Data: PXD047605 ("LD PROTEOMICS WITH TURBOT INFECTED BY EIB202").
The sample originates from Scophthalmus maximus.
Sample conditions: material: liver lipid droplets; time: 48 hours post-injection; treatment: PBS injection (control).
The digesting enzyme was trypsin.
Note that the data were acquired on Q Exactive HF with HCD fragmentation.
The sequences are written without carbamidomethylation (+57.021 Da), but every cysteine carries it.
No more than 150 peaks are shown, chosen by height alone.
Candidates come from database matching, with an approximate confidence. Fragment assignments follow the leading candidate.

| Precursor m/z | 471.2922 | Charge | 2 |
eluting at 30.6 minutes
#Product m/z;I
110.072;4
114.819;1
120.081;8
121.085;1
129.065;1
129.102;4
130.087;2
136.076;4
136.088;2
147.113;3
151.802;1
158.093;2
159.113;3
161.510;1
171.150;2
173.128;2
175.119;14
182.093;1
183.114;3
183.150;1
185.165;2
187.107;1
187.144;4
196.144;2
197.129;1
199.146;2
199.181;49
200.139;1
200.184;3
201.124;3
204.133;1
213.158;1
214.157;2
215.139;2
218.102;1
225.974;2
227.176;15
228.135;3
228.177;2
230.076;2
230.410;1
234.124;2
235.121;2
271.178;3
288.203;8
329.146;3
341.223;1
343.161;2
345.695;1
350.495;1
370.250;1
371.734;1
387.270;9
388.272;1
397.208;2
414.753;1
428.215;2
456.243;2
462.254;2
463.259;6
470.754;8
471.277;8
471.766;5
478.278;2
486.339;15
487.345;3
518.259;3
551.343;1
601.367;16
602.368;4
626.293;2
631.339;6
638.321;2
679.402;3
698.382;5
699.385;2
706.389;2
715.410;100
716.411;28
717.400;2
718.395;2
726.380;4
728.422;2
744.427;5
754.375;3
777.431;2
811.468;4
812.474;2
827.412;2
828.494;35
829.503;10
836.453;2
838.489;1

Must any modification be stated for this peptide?
Negative.

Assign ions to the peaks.
175.119	y1 +R
288.203	y2 +I
387.270	y3 +V
486.339	y4 +V
601.367	y5 +D
715.410	y6 +N
828.494	y7 +L
414.753	y7++
227.176	b2 +IL
341.223	b3 +N
456.243	b4 +D
158.093	y1-NH3
271.178	y2-NH3
370.250	y3-NH3
698.382	y6-NH3
811.468	y7-NH3
199.181	a2
171.150	int VV-CO
185.165	int VI-CO
199.146	int VV
200.139	int LN-CO
213.158	int VI
228.135	int LN
230.076	int ND
329.146	int NDV
343.161	int LND
428.215	int NDVV
200.184	a2 iso1
228.177	b2 iso1
388.272	y3 iso1
487.345	y4 iso1
602.368	y5 iso1
699.385	y6-NH3 iso1
716.411	y6 iso1
812.474	y7-NH3 iso1
829.503	y7 iso1

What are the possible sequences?
ILNDVVIR
How sure: very high
Alternative assignments: n/a

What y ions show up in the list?
y1, y2, y3, y4, y5, y6 and y7.